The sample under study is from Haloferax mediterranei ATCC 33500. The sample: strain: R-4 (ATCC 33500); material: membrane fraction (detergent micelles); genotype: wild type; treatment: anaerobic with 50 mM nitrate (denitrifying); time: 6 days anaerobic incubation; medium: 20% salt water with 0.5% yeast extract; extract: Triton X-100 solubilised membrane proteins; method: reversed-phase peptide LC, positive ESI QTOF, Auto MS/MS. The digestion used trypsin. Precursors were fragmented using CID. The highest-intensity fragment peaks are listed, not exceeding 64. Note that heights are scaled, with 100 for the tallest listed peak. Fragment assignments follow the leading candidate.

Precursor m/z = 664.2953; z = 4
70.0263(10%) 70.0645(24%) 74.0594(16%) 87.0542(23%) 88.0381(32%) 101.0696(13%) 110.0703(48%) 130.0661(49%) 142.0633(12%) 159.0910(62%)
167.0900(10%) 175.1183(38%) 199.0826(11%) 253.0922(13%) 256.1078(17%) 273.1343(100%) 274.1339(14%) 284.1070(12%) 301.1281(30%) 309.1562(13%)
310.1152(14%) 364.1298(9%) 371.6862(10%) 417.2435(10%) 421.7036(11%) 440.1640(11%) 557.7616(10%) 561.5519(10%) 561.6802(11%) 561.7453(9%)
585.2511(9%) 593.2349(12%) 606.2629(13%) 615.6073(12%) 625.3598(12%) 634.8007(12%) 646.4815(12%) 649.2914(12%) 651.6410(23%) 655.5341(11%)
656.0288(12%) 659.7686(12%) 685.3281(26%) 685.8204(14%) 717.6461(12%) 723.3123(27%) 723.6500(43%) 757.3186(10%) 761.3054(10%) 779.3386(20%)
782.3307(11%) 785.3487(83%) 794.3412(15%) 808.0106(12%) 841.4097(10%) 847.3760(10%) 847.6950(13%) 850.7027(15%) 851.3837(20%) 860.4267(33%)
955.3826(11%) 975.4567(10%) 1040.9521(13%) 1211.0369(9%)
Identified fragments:
- 273.1343: a_2
- 785.3487: y_20^3+
- 159.0910: Imm-W
- 110.0703: Imm-H
- 723.6500: y_19^3+ iso1
- 175.1183: y_1
- 860.4267: y_7
- 88.0381: Imm-D
- 301.1281: b_2
- 723.3123: y_19^3+
- 685.3281: y_12^2+
- 70.0645: Imm-P
- 87.0542: a_1
- 74.0594: Imm-T
- 310.1152: internal HDG
- 253.0922: internal HD
- 101.0696: Imm-Q
- 309.1562: y_5-NH3^2+
- 1040.9521: y_18^2+
- 284.1070: b_2-NH3
- 634.8007: y_11^2+
- 955.3826: b_7
- 847.3760: y_21^3+
- 975.4567: y_8
Best match: NWWSEHDGSWTVGHDPESQLMR
Conf.: fairly high
Mods: none
Chemical formula: C116H160N34O37S
Calculated mass: 2653.1404 Da
Mass error: +4.4 ppm
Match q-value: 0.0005
Protein: Thioredoxin (trxA, I3R404)
Residues: 131-152
Organism: Haloferax mediterranei
Measured neutral mass: 2653.152 Da